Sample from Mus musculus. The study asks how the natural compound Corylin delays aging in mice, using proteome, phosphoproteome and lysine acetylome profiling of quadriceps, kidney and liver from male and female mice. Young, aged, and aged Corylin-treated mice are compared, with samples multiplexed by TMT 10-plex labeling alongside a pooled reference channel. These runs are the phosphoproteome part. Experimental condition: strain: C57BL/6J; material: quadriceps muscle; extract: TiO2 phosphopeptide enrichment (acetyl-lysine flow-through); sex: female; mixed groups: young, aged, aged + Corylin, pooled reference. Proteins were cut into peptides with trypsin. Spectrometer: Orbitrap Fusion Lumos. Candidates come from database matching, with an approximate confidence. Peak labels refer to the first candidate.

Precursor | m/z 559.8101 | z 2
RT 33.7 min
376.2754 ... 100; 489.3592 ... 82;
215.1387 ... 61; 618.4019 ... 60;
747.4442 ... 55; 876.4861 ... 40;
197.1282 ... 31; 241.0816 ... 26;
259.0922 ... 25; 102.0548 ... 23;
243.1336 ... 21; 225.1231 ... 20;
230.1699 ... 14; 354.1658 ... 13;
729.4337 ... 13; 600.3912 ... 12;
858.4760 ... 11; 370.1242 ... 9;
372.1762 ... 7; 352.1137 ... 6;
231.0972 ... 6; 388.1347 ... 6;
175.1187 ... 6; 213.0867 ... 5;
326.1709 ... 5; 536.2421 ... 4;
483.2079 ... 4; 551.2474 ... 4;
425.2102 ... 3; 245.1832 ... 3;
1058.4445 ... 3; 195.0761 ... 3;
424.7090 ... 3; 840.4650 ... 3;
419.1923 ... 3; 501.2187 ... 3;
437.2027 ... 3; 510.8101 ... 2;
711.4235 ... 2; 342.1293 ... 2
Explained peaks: 376.2754: y1+ +K[TMT6plex]; 489.3592: y2+ +L; 618.4019: y3+ +E; 747.4442: y4+ +E; 259.0922: b2+ +[Acetyl]-SE; 372.1762: b3+ +I; 501.2187: b4+ +E; 600.3912: y3-H2O+; 729.4337: y4-H2O+; 241.0816: b2-H2O+; 354.1658: b3-H2O+; 483.2079: b4-H2O+; 102.0548: a1+; 231.0972: a2+; 215.1387: int EI-CO; 225.1231: int EI-H2O; 243.1336: int EI; 230.1699: cleaved tag
Top candidate: [Acetyl]-SEIEELK[TMT6plex] (55%); alternatively [Acetyl]-SEIELEK[TMT6plex] (20%)
Neutral mass: 1117.606 Da